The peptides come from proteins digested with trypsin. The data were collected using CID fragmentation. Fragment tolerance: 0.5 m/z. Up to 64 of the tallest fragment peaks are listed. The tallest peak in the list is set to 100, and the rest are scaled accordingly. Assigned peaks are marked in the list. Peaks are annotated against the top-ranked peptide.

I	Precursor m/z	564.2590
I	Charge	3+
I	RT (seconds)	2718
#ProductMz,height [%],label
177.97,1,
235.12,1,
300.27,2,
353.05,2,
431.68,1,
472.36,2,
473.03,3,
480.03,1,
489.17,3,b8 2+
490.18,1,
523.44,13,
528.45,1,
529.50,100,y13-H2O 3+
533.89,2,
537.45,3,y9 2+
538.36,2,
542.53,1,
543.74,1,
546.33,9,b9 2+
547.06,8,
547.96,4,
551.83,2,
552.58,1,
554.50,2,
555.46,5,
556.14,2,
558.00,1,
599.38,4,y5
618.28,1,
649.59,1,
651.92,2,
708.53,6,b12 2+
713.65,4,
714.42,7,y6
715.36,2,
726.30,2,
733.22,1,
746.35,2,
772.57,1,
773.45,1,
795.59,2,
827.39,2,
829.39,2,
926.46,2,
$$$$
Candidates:
1. SYHMVDEDDPILEK [firm]
Modified residues: none; Calculated monoisotopic mass: 1689.7556 Da; Intensity explained: 60%; Cleavages seen: 4 of 13; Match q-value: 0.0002